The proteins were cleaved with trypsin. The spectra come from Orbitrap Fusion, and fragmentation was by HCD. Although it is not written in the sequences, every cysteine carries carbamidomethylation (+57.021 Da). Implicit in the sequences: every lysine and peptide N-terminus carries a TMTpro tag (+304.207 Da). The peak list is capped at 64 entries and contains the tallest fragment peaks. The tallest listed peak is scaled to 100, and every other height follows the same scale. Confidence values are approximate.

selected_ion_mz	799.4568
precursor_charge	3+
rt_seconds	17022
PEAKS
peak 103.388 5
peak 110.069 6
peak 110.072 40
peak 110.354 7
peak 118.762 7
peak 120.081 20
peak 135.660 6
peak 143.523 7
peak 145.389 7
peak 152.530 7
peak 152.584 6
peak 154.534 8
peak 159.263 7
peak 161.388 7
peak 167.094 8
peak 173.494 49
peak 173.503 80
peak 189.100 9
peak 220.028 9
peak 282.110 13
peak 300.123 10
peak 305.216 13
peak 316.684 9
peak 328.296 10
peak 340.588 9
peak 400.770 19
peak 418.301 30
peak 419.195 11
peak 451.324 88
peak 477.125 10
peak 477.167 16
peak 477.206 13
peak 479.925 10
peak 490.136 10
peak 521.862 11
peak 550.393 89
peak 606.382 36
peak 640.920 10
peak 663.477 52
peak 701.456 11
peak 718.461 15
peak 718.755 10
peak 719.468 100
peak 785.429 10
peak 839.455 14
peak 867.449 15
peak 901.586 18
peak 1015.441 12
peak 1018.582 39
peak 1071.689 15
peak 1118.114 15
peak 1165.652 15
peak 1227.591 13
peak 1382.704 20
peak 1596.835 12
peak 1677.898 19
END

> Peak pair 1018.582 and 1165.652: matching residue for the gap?
Delta = 147.070; match: phenylalanine (F) (residue mass 147.068).

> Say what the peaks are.
719.468 -> b4, 550.393 -> y2, 451.324 -> y1, 663.477 -> y3, 110.072 -> imm H, 1018.582 -> b7, 606.382 -> b3, 418.301 -> b1, 120.081 -> imm F, 1382.704 -> b10, 1677.898 -> y12, 400.770 -> y4^2, 901.586 -> y5, 1071.689 -> y7, 1165.652 -> b8, 867.449 -> b13^2, 839.455 -> y12^2, 305.216 -> whole tag, 282.110 -> internal PSD-18, 1596.835 -> b12, 701.456 -> b4-18, 300.123 -> internal PSD

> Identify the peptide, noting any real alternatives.
LSTLPSDFCGLTHLVK (firm)

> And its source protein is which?
Leucine-rich repeat-containing protein 59 (Lrrc59, Q922Q8), residues 51 to 66.

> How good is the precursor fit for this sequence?
The error is +2.3 ppm relative to the theoretical m/z of 799.4550.